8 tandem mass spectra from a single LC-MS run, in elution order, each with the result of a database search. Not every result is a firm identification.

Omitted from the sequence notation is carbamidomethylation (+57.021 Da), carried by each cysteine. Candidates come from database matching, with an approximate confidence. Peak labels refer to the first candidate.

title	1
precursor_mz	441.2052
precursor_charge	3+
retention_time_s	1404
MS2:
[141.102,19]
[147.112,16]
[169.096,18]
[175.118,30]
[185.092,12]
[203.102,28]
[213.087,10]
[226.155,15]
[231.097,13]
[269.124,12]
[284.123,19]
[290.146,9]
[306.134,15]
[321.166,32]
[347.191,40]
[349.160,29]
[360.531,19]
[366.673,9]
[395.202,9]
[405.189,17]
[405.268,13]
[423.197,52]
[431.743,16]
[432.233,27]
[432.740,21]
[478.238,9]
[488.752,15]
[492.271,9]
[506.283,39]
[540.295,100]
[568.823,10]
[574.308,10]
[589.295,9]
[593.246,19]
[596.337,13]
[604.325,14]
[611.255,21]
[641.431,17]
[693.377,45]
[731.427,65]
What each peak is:
  175.118 y1 +R
  693.377 y6
  347.191 y6++
  488.752 y9++ +PAD
  231.097 b2 +TE
  213.087 b2-H2O
  203.102 a2
  284.123 internal DPA
Proposed peptides:
1. TEDPADPGVHQR - 0.90
Cleavages seen: 4 of 11 | Residues the ladder does not order: T1-E2, P4-D6, P7-Q11

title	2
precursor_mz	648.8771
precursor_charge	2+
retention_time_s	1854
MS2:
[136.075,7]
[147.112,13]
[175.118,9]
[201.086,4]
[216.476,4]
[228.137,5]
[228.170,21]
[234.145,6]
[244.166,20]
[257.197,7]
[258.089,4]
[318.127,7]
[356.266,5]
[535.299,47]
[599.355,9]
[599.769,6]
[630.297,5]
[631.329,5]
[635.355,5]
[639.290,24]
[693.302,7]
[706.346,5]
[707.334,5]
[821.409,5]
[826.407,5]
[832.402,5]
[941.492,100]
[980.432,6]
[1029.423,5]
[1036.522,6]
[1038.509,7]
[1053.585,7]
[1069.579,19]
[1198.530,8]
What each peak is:
  147.112 y1 +K
  244.166 y2 +P
  941.492 y9
  1069.579 y10 +K
  535.299 y10++
  599.355 y11++ +K
  228.170 b2 +VK
  356.266 b3 +K
  1053.585 b10
  257.197 internal KK
Proposed peptides:
1. VKKPDVDVTAPK - 0.90
Cleavages seen: 5 of 11 | Residues the ladder does not order: P4-A10

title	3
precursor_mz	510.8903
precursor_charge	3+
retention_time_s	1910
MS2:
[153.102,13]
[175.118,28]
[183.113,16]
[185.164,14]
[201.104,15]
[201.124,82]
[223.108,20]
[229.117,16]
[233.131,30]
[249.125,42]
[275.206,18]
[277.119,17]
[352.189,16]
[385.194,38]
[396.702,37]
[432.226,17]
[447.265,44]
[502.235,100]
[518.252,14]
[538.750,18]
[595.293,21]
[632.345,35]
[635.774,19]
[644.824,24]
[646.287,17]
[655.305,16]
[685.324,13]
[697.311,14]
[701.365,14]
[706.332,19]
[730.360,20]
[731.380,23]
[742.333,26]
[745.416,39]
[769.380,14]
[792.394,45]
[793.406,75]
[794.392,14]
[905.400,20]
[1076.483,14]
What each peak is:
  175.118 y1 +R
  655.305 y5
  742.333 y6 +S
  905.400 y7 +Y
  635.774 y11++
  1076.483 b10-CH4SO
  233.131 a2
Proposed peptides:
1. M[+15.9949]INGGHYSYTESR - 0.90
Cleavages seen: 5 of 12 | Residues the ladder does not order: M1-I2, N3-H6, Y9-S12

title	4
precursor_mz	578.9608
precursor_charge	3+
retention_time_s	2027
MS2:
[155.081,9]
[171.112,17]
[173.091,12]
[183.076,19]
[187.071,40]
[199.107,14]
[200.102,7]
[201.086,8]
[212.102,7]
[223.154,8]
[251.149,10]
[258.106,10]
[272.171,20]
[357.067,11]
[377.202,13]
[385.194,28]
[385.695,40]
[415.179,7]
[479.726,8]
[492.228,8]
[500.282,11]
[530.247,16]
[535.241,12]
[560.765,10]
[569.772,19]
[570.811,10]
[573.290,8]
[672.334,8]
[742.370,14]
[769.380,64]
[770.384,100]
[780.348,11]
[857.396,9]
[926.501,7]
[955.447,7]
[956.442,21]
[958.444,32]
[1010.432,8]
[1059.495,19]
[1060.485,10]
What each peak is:
  251.149 b2 +HL
  377.202 y7-NH3++
  223.154 a2
  573.290 precursor-NH3+++
Proposed peptides:
1. HLEELQTNHSSLQAK - 0.60
2. anything else - 0.40
Probable second peptide in the scan: EAGEPGDVEPR (2+, m/z 578.26): b2 201.086, b3 258.106, y2 272.171, y4 500.282, y6 672.334, y7 769.380, y9 955.447

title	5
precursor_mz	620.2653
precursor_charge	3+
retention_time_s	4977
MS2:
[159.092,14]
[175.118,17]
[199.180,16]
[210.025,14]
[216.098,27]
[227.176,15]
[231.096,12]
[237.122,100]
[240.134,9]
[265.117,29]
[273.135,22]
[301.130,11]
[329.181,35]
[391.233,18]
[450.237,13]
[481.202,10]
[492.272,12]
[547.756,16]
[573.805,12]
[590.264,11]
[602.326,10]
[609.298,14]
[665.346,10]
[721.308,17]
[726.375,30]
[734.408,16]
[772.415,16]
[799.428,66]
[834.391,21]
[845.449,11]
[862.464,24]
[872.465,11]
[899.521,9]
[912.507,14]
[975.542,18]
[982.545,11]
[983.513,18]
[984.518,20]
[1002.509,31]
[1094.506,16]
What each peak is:
  175.118 y1 +R
  590.264 y4 +YHD
  721.308 y5 +M
  834.391 y6 +L
  1094.506 y8 +PY
  547.756 y8++
  301.130 b2 +NW
  273.135 a2
  159.092 W immonium
Proposed peptides:
1. NWYADDPYLMYHDR - 0.90
Cleavages seen: 6 of 13 | Residues the ladder does not order: N1-W2, Y3-D6, P7-Y8, Y11-D13

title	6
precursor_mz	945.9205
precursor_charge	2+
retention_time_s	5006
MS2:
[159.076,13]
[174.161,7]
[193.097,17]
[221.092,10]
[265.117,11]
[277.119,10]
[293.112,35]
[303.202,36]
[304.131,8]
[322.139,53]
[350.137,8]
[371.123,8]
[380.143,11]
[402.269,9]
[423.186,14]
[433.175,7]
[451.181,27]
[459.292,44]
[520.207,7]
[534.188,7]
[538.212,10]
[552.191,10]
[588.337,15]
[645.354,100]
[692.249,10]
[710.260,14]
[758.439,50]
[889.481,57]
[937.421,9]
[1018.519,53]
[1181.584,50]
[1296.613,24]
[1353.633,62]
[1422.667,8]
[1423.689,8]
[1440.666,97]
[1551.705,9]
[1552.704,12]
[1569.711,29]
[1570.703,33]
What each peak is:
  303.202 y3 +GVK
  402.269 y4 +V
  459.292 y5 +G
  588.337 y6 +E
  645.354 y7 +G
  758.439 y8 +L
  889.481 y9 +M
  1018.519 y10 +E
  1181.584 y11 +Y
  1296.613 y12 +D
  1353.633 y13 +G
  1440.666 y14 +S
  1569.711 y15 +E
  159.076 b2 +TG
  322.139 b3 +Y
  451.181 b4 +E
  538.212 b5 +S
  710.260 b7 +GD
  1551.705 y15-H2O
  304.131 b3-H2O
  433.175 b4-H2O
  520.207 b5-H2O
  692.249 b7-H2O
  423.186 a4
  193.097 internal GY-CO
  221.092 internal GY
  265.117 internal YE-CO
  293.112 internal YE
  380.143 internal YES
  1552.704 y15-H2O 13C
  1570.703 y15 13C
Proposed peptides:
1. TGYESGDYEMLGEGVGVK - 0.99
Cleavages seen: 14 of 17 | Residues the ladder does not order: T1-G2, G16-K18

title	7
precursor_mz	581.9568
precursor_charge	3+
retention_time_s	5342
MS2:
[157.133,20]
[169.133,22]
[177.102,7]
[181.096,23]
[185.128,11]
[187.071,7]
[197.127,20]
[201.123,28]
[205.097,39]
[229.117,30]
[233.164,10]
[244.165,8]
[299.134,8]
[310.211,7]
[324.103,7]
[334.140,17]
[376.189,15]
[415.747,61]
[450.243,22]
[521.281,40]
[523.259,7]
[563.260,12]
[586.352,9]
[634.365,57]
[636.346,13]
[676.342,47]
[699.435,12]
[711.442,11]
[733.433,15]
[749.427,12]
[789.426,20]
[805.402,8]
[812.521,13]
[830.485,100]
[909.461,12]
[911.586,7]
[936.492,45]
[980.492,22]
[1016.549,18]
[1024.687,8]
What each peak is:
  805.402 y6
  185.128 b2 +AI
  157.133 a2
Proposed peptides:
1. AIANGQAALEMLQEER - 0.60
2. anything else - 0.40
Probable second peptide in the scan: VEFILEQMR (2+, m/z 582.81): b2 229.117, b3 376.189, y4 563.260, y5 676.342, y6 789.426, y7 936.492

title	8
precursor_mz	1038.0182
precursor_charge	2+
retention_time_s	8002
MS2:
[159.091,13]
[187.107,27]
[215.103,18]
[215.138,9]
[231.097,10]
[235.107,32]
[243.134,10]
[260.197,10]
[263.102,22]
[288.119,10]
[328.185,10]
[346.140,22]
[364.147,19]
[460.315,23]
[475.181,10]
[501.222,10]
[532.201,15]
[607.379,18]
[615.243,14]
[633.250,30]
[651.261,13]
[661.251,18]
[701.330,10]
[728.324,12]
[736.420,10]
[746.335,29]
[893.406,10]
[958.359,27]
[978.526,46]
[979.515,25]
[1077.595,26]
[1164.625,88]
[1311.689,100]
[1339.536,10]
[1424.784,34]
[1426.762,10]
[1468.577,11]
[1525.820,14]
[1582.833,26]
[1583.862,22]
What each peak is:
  260.197 y2 +IK
  460.315 y4 +SL
  607.379 y5 +F
  736.420 y6 +E
  978.526 y8 +NQ
  1077.595 y9 +V
  1164.625 y10 +S
  1311.689 y11 +F
  1424.784 y12 +L
  1525.820 y13 +T
  1582.833 y14 +G
  263.102 b2 +DF
  364.147 b3 +T
  651.261 b6 +EGT
  346.140 b3-H2O
  475.181 b4-H2O
  532.201 b5-H2O
  633.250 b6-H2O
  746.335 b7-H2O
  893.406 b8-H2O
  235.107 a2
  187.107 internal SV
  215.138 internal TL
  231.097 internal TE
  288.119 internal TEG
Proposed peptides:
1. DFTEGTLFSVNQEFSLIK - 0.99
Cleavages seen: 13 of 17 | Residues the ladder does not order: D1-F2, N11-Q12, S15-L16, I17-K18

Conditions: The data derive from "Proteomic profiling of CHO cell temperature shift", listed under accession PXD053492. The origin of the sample is Cricetulus griseus. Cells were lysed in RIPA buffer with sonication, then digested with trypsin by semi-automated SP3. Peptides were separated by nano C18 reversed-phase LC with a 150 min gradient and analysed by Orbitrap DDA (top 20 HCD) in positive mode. Sample conditions: strain: CHO-K1 (monoclonal antibody producing); material: cells; medium: SFM-II; treatment: temperature shift to 31 °C. The proteins underwent trypsin digestion. Setup: Orbitrap Eclipse, HCD.